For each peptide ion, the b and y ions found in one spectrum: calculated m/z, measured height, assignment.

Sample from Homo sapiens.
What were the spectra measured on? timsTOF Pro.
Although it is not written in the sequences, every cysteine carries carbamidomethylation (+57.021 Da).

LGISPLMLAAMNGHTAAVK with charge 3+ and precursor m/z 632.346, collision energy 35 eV
(1070.541) 1.00 [y_11] / (754.392) 0.99 [b_15++] / (317.218) 0.96 [y_3] / (825.429) 0.93 [b_17++]
(896.527) 0.82 [b_9] / (712.406) 0.69 [b_7] / (714.379) 0.62 [y_14++] / (342.195) 0.56 [y_7++]
(928.467) 0.55 [y_9] / (999.504) 0.52 [y_10] / (626.362) 0.44 [y_6] / (797.426) 0.37 [y_8]
(1183.625) 0.09 [y_12]

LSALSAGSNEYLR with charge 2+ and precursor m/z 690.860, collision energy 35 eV
(838.405) 1.00 [y_7] / (1109.559) 0.69 [y_10] / (1206.600) 0.65 [b_12] / (909.442) 0.60 [y_8]
(996.474) 0.40 [y_9] / (694.352) 0.35 [y_5] / (385.245) 0.34 [b_4] / (781.384) 0.23 [y_6]

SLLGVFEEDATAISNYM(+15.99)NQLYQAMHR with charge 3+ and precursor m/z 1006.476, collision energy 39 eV
(371.229) 1.00 [b_4] / (892.914) 0.90 [y_14++] / (642.314) 0.85 [y_5] / (1324.099) 0.77 [y_22++]
(1433.716) 0.62 [b_14] / (1071.988) 0.58 [y_18++] / (1274.565) 0.58 [y_21++] / (1352.610) 0.50 [y_23++]
(836.372) 0.27 [y_13++] / (1307.598) 0.21 [y_10] / (470.297) 0.17 [b_5] / (875.451) 0.16 [b_8]
(746.408) 0.07 [b_7]

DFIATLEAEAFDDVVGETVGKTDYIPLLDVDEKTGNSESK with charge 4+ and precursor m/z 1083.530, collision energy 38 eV
(447.224) 1.00 [b_4] / (376.187) 0.97 [b_3] / (790.398) 0.84 [b_7] / (621.284) 0.77 [y_6]
(661.356) 0.70 [b_6] / (1438.637) 0.68 [b_13] / (979.469) 0.55 [y_9] / (548.271) 0.45 [b_5]
(861.435) 0.42 [b_8] / (1011.997) 0.42 [y_18++] / (1061.515) 0.40 [b_10] / (1319.658) 0.39 [y_24++]
(1323.610) 0.35 [b_12] / (990.478) 0.34 [b_9] / (1350.650) 0.07 [b_25++] / (1455.718) 0.07 [b_27++]